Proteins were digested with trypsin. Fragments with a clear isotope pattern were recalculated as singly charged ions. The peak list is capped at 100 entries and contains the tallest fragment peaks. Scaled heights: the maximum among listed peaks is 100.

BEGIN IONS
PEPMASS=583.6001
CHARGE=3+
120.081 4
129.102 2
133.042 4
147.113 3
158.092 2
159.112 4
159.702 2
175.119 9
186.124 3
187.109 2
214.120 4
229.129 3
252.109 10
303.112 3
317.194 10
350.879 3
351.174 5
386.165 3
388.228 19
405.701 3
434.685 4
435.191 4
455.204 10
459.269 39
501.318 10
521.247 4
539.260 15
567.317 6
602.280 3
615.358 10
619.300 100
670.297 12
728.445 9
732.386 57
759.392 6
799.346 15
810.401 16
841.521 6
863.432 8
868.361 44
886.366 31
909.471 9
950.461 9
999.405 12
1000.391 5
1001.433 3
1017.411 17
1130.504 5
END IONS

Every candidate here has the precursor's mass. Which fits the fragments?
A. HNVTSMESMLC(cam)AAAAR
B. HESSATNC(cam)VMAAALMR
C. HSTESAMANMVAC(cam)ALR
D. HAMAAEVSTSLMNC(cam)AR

(A)
Ion types: b and y; matched: 16 for A, 2 for B, 1 for C and 1 for D.

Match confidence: 99%
Labelled peaks:
y6	619.300
y7	732.386
b8-H2O	868.361
y5	459.269
b8	886.366
y4	388.228
b9	1017.411
b5	539.260
b7	799.346
b6	670.297
b9-H2O	999.405
y3	317.194
b2	252.109
y9	950.461
y1	175.119
y8	863.432
b3	351.174
b10	1130.504
b9-NH3	1000.391
imm C(cam)	133.042
b4-NH3	435.191
int. NV	214.120
b8-H2O++	434.685
b5-H2O	521.247
y6-NH3	602.280
int. C(cam)AA	303.112
y2-NH3	229.129
int. NV-CO	186.124
y1-NH3	158.092